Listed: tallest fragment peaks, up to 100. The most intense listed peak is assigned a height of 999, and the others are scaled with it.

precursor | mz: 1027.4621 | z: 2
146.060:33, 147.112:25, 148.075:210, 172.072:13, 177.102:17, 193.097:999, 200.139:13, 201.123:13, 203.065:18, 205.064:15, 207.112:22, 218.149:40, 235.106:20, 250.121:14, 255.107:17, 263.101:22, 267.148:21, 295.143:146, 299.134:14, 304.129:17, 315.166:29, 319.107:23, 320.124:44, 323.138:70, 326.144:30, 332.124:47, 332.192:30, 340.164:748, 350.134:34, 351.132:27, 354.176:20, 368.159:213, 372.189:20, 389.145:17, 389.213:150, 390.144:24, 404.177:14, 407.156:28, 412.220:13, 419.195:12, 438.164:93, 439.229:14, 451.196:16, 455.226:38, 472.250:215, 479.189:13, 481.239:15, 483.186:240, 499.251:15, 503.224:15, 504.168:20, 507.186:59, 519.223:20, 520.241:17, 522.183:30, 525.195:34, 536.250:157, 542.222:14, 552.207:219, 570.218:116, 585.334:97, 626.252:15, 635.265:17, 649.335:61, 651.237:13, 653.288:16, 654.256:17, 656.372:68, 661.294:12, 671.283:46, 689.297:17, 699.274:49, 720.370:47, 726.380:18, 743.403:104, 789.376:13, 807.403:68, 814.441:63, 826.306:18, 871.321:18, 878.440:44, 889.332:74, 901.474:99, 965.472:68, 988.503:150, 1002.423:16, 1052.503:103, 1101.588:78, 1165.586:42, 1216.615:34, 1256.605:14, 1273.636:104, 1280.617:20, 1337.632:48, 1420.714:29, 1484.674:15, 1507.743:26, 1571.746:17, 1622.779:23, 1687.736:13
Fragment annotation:
- a1, 193.097
- a2, 340.164
- b3, 483.186
- b4-18, 552.207
- y5-64, 472.250
- b2, 368.159
- y5, 536.250
- y4, 389.213
- y11-64, 988.503
- b4, 570.218
- y8-64, 743.403
- y14-64, 1273.636
- y11, 1052.503
- y10-64, 901.474
- y6-64, 585.334
- y12-64, 1101.588
- b7, 889.332
- y10, 965.472
- y8, 807.403
- y7-64, 656.372
- y9-64, 814.441
- y6, 649.335
- b5-18, 699.274
- y14, 1337.632
- internal FDS-18, 332.124
- y7, 720.370
- internal FGD, 320.124
- y9, 878.440
- y12, 1165.586
- y2, 218.149
- internal FDS, 350.134
- y13-64, 1216.615
- y3, 332.192
- y3-17, 315.166
- y15-64, 1420.714
- internal DSFG, 407.156
- y16-64, 1507.743
- y1, 147.112
- internal M(ox)GNA, 390.144
- internal M(ox)GN, 319.107
- internal SF-28, 207.112
- internal FD, 263.101
- internal SF, 235.106
- y13, 1280.617
- y4-17, 372.189
- y5-17, 519.223
- b7-18, 871.321
- internal DS, 203.065
- y16, 1571.746
- b8, 1002.423
- internal M(ox)G, 205.064
- a4, 542.222
- y2-17, 201.123
- y2-18, 200.139
- internal GN, 172.072
- internal SAIM(ox), 419.195
Match: (cam)-YFDSFGDLSSASAIM(ox)GNAK
How sure: more likely than not
Neutral mass: 2052.910 Da

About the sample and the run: Experimental condition: genotype: wild type. Enzyme: trypsin. The peptide ions were fragmented by HCD.